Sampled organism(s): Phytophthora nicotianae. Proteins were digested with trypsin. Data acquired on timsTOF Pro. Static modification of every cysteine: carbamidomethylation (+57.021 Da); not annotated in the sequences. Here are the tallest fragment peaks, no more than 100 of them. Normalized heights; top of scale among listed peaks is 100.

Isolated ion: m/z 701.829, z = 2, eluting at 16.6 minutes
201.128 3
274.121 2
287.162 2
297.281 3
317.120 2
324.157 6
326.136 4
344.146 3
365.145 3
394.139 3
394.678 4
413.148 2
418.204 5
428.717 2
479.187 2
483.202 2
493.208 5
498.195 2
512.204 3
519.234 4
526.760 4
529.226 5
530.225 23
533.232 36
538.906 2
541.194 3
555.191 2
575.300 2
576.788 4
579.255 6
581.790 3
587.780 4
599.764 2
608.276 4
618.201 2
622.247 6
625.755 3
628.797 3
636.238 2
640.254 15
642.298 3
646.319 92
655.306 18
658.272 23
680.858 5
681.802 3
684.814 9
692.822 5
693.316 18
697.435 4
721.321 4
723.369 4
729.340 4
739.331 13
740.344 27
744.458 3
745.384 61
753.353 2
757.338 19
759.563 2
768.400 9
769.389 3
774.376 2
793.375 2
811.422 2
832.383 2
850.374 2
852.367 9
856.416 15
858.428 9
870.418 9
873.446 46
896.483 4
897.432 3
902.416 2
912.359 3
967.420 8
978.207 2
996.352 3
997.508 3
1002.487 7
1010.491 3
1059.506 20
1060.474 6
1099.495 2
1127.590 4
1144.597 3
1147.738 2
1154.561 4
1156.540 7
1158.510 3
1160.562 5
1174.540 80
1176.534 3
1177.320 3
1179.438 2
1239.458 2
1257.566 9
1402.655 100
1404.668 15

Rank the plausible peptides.
EVDGEQVLDNER
Match confidence: 0.99

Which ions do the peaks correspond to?
p 1402.655, y5 646.319, y10 1174.540, y6 745.384, y7 873.446, y4 533.232, b6 658.272, y9 1059.506, b7 757.338, p-NH3++ 693.316, b6-H2O 640.254, y7-NH3 856.416, b7-H2O 739.331, b8 870.418, y8 1002.487, y10-H2O 1156.540, y10-NH3++ 579.255, y3 418.204, p-H2O++ 692.822, a7 729.340, b3-H2O 326.136, y10++ 587.780, b5-H2O 512.204, y11-NH3++ 628.797, b3 344.146, b10 1099.495, y7-NH3++ 428.717

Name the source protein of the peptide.
Delta-aminolevulinic acid dehydratase (AM587_10017375, W2LMP0), residues 135 to 146.